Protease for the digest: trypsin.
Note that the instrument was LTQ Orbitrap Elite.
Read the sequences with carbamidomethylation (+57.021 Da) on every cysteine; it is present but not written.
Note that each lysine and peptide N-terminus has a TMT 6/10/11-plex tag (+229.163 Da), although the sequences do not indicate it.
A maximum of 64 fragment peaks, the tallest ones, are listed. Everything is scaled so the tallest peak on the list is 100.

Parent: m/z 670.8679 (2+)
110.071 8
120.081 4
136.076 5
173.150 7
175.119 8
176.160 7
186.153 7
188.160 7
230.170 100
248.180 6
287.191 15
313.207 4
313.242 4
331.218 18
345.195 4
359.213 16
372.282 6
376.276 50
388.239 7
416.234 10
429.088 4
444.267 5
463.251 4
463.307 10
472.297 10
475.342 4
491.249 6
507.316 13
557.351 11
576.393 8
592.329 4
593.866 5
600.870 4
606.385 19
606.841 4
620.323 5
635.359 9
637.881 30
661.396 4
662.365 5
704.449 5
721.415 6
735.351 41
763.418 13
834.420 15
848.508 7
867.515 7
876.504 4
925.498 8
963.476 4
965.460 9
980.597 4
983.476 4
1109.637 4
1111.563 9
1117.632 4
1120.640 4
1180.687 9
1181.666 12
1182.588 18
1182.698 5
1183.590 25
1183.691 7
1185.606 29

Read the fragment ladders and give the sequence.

Charge 2+ and m/z 670.8679 put the neutral mass of the precursor at 1339.721 Da.

The y-ion series, read from the C-terminus, with a start of 19.018 (water plus a proton):
y1 376.276: +357.258 = K(+229.16)
y2 507.316: +131.040 = M
y3 606.385: +99.069 = V
y4 721.415: +115.030 = D
y6 925.498: +204.083 = a gap that fits F + G (order open)
Remaining mass between the last y ion and MH+: 415.23 = a gap that fits W, or A + D, or E + G, after taking off the terminal +229.16 (order open)

In the b series, reading runs from the N-terminus and begins at a proton (1.007):
b1 287.191: +286.184 = G with the terminal +229.16
b2 416.234: +129.043 = E
b4 620.323: +204.089 = a gap that fits F + G (order open)
b5 735.351: +115.028 = D
b6 834.420: +99.069 = V
b7 965.460: +131.040 = M
From the last b ion up to MH+ less water: 357.26 = K(+229.16)

The steps fix GE<204.089>DVMK, where a mass stands for residues that they leave open.

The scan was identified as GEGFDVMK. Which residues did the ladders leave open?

204.089 = GF (calculated 204.090)
Its calculated mass is 1339.721 Da, and the precursor gives 1339.721.

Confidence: 99%
Explained peaks: y1 = 376.276 | y2 = 507.316 | y3 = 606.385 | y4 = 721.415 | y6 = 925.498 | y6^2 = 463.251 | b1 = 287.191 | b2 = 416.234 | b4 = 620.323 | b5 = 735.351 | b6 = 834.420 | b7 = 965.460 | a2 = 388.239 | a4 = 592.329 | immonium F = 120.081 | tag ion = 230.170